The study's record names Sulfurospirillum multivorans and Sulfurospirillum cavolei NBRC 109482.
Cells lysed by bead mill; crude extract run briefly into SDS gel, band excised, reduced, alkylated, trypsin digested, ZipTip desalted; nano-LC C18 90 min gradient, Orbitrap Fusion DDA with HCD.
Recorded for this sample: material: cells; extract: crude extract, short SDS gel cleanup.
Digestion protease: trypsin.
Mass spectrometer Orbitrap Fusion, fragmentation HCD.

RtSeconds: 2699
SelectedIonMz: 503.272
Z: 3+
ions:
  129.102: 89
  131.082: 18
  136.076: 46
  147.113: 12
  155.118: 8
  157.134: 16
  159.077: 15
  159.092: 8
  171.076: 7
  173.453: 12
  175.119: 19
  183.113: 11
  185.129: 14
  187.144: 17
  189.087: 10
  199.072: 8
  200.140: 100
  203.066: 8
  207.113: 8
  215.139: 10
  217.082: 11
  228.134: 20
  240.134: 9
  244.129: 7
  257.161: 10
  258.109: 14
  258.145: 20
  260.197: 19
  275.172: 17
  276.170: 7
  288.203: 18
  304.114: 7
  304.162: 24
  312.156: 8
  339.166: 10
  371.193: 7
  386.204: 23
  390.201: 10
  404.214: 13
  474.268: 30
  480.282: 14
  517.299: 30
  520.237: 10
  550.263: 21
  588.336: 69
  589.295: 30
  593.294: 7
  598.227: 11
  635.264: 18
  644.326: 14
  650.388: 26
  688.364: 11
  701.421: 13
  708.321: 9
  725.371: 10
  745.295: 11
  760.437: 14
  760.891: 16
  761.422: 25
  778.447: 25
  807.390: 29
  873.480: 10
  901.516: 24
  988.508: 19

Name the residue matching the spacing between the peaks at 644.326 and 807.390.
Here the gap is 163.064, a match for tyrosine (Y) with its residue mass of 163.063.

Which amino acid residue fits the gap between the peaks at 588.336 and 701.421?
Delta = 113.085; match: leucine or isoleucine (L/I) (residue mass 113.084).

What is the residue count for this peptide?
The peptide is 13 residues long.

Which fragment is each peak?
mz,ion
147.113,y1 +K
275.172,y2 +Q
404.214,y3 +E
517.299,y4 +L
588.336,y5 +A
701.421,y6 +L
644.326,b6
807.390,b7 +Y
129.102,y1-H2O
257.161,y2-H2O
258.145,y2-NH3
386.204,y3-H2O
371.193,int LEQ
136.076,immonium Y

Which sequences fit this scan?
VDKVSDYLALEQK
Probability: 0.99

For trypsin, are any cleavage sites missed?
Yes: after K3 (1 in all).